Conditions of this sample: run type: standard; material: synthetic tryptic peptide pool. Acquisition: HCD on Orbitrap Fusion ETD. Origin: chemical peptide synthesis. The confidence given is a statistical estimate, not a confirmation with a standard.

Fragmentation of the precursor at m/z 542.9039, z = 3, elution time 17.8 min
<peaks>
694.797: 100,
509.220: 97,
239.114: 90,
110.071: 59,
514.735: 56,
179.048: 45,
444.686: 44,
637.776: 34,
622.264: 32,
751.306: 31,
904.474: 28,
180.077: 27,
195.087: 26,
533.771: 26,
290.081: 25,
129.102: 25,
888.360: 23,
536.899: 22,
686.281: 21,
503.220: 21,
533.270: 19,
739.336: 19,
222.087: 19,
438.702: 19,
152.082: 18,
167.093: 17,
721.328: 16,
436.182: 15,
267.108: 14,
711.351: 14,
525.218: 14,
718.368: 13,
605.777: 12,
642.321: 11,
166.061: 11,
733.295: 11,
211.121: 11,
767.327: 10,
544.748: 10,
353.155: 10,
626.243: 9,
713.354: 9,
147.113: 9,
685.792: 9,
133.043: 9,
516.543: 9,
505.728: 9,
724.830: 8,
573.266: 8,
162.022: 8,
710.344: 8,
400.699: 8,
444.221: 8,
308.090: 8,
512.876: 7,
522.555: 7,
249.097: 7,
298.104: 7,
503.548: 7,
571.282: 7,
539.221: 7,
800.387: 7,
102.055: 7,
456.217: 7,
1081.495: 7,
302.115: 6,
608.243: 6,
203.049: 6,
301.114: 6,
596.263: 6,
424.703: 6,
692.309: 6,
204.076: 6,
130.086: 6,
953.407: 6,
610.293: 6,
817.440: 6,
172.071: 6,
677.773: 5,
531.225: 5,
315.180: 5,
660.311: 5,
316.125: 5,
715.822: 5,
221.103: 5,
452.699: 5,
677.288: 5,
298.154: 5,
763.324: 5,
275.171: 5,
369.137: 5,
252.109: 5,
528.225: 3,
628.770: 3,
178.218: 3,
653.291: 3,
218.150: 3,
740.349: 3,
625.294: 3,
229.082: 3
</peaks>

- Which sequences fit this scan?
    THNGESLHEWKEC[+57.0215] | secure, 99%

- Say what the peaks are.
  179.048 is y1; 308.090 is y2; 436.182 is y3; 622.264 is y4; 751.306 is y5; 888.360 is y6; 444.686 is y6++; 544.748 is y8++; 637.776 is y10++; 694.797 is y11++; 763.324 is y12++; 509.220 is y12+++; 239.114 is b2; 353.155 is b3; 539.221 is b5; 626.243 is b6; 739.336 is b7; 438.702 is b8++; 503.220 is b9++; 596.263 is b10++; 660.311 is b11++; 724.830 is b12++; 290.081 is y2-H2O; 733.295 is y5-H2O; 628.770 is y10-H2O++; 685.792 is y11-H2O++; 686.281 is y11-NH3++; 221.103 is b2-H2O; 608.243 is b6-H2O; 721.328 is b7-H2O; 715.822 is b12-H2O++; 211.121 is a2; 711.351 is a7; 536.899 is p-H2O+++; 172.071 is int. NG; 249.097 is int. HE-H2O; 252.109 is int. HN; 267.108 is int. HE; 301.114 is int. NGE; 315.180 is int. WK; 316.125 is int. EW; 444.221 is int. EWK; 573.266 is int. EWKE; 102.055 is imm E; 110.071 is imm H; 133.043 is imm C(cam); 740.349 is b7 iso1